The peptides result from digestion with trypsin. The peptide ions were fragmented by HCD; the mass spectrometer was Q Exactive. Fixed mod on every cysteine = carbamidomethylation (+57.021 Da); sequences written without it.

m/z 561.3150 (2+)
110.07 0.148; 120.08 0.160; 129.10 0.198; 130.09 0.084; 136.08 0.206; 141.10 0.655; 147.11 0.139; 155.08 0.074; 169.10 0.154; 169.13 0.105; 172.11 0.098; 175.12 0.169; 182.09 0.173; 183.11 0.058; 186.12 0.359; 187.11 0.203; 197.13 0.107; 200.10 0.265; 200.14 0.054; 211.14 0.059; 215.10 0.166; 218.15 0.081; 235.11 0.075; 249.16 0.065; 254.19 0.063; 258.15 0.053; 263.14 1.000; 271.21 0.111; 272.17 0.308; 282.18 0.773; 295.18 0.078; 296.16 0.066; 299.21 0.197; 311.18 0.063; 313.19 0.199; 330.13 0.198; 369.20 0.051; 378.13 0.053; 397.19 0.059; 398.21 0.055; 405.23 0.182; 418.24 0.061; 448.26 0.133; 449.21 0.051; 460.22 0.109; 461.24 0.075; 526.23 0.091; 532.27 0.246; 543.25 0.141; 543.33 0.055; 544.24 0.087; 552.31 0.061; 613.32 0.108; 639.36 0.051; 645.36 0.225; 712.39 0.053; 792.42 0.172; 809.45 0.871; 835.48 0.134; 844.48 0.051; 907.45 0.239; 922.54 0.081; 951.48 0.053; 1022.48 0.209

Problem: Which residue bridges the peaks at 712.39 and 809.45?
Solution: The peaks are 97.06 apart, matching proline (P) with residue mass 97.05.

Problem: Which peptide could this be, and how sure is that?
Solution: QAIPVMLHGR
Match confidence: confident

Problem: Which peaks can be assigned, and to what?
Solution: 110.07: Imm-H | 172.11: a2 | 175.12: y1 | 182.09: b2-H2O | 200.10: b2 | 282.18: int(AIP) | 295.18: b3-H2O | 296.16: b3-NH3 | 313.19: b3 | 369.20: y3 | 405.23: y7++ | 552.31: precursor-H2O++ | 613.32: y5 | 712.39: y6 | 792.42: y7-NH3 | 809.45: y7 | 922.54: y8

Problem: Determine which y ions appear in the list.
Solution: y1, y3, y5, y6, y7 and y8.

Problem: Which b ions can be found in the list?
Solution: b2 and b3.

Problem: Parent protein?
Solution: Probable ATP-dependent RNA helicase DDX52 (DDX52, Q9Y2R4, Homo sapiens), residues 194 to 203 (shared; other genes: 7).

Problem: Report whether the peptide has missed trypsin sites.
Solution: No site was missed.